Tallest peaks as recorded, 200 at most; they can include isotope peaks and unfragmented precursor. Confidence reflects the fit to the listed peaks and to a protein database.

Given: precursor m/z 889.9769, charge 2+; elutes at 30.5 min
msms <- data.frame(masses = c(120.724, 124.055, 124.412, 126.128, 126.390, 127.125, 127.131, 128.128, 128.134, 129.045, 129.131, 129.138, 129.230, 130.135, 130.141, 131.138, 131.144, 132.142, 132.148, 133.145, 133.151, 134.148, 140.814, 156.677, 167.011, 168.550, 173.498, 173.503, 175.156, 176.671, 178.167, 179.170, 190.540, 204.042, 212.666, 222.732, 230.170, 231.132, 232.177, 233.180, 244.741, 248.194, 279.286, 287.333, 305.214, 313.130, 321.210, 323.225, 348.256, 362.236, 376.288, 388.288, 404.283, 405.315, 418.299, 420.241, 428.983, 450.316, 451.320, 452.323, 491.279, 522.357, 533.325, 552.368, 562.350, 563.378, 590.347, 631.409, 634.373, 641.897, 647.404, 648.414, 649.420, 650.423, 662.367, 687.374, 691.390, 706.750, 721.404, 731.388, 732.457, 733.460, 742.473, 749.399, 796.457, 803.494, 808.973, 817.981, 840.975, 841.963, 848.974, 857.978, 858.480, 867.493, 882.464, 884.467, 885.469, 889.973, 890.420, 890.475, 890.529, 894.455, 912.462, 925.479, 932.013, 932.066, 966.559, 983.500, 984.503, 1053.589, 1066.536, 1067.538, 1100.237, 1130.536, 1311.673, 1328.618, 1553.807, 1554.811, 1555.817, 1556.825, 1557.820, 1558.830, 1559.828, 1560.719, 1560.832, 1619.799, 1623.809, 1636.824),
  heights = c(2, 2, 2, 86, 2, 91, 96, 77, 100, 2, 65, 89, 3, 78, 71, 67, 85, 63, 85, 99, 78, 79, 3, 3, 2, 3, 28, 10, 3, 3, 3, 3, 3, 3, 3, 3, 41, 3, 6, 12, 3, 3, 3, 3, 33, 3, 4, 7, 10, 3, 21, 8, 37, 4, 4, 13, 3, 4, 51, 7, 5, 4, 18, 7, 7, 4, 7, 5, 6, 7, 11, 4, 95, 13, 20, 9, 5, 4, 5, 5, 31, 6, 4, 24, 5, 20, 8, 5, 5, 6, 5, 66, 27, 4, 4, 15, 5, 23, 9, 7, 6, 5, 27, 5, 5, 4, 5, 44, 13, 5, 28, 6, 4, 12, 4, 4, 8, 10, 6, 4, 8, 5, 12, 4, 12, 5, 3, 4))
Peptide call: (tmtpro)-VEESYAM(ox)PTK(tmtpro)
Reliability: confident, 99%
Mods: a TMTpro tag on the N-terminus, oxidation on M7 and a TMTpro tag on K10
Molecular formula: C66[13C]14H129N13[15N]4O25S
Theoretical neutral mass: 1777.9417 Da
Mass error: -1.4 ppm
Share of listed intensity explained: 82%
Bonds covered: 9 of 9
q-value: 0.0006
Precursor neutral mass: 1777.939 Da
Stretches of unproven order: none
Labelled peaks: [(128.134, "reporter ion"), (133.145, "reporter ion"), (127.131, "reporter ion"), (649.420, "y3"), (127.125, "reporter ion"), (129.138, "reporter ion"), (126.128, "reporter ion"), (132.148, "reporter ion"), (131.144, "reporter ion"), (134.148, "reporter ion"), (130.135, "reporter ion"), (133.151, "reporter ion"), (128.128, "reporter ion"), (130.141, "reporter ion"), (131.138, "reporter ion"), (857.978, "prec-CH4SO++"), (129.131, "reporter ion"), (132.142, "reporter ion"), (451.320, "y1"), (983.500, "b6"), (404.283, "b1"), (305.214, "tag ion"), (732.457, "y4-CH4SO"), (1066.536, "b7-CH4SO"), (912.462, "b5"), (858.480, "prec-CH4SO++ isotope"), (749.399, "b4"), (889.973, "prec++"), (376.288, "a1"), (803.494, "y5-CH4SO"), (662.367, "b3"), (533.325, "b2"), (884.467, "a5"), (650.423, "y3 isotope"), (984.503, "b6 isotope"), (1130.536, "b7"), (890.475, "prec++ isotope"), (552.368, "y2"), (452.323, "y1 isotope"), (634.373, "a3"), (1067.538, "b7-CH4SO isotope"), (733.460, "y4-CH4SO isotope"), (731.388, "b4-H2O"), (721.404, "a4"), (631.409, "y3-H2O"), (894.455, "b5-H2O"), (1053.589, "y7-CH4SO"), (966.559, "y6-CH4SO"), (885.469, "a5 isotope"), (796.457, "y4"), (1311.673, "y9-CH4SO"), (867.493, "y5")]

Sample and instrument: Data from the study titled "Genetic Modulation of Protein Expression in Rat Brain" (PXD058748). Sample organism: Rattus norvegicus. Sample conditions: material: whole brain. Proteins were digested with trypsin. Acquisition: HCD on Orbitrap Fusion.